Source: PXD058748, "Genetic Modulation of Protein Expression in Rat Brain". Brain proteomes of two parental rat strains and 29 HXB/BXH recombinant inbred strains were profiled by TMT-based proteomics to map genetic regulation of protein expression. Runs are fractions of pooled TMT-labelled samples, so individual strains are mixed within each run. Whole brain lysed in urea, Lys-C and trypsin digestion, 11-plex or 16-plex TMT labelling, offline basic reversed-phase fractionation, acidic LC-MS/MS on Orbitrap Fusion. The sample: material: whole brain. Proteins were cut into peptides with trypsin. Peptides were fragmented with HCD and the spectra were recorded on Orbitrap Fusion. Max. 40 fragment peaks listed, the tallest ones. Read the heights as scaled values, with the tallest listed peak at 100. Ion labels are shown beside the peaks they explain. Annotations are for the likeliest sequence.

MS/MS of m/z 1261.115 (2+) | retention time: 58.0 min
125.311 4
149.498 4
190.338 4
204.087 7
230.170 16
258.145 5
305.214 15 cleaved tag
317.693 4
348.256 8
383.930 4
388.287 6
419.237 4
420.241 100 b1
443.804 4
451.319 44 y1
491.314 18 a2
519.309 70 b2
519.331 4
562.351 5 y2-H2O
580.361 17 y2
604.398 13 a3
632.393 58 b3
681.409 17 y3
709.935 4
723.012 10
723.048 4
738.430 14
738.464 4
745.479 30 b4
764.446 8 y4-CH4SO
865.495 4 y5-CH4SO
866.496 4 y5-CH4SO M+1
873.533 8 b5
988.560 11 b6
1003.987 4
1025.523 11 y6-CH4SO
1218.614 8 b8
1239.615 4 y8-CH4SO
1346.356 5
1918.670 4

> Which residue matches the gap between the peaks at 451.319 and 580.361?
A difference of 129.042 is observed; it matches glutamate (E), residue mass 129.043.

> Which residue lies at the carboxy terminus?
Residue: lysine (K).

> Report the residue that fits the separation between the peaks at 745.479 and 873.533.
The distance between the peaks is 128.054, which fits the residue mass of glutamine (Q), 128.059.

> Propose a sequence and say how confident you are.
[TMTpro]-DVILQDDDVDC[Carbamidomethyl]TM[Oxidation]TEK[TMTpro] (confidence 0.99)

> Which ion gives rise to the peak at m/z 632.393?
The peak at m/z 632.393 is assigned to b3, which represents the first 3 residues (DVI), charge 1+.

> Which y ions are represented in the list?
y1, y2 and y3.

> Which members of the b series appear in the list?
b1, b2, b3, b4, b5, b6 and b8.

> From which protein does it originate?
Protein kinase C epsilon type (Prkce, P09216), residues 442 to 457.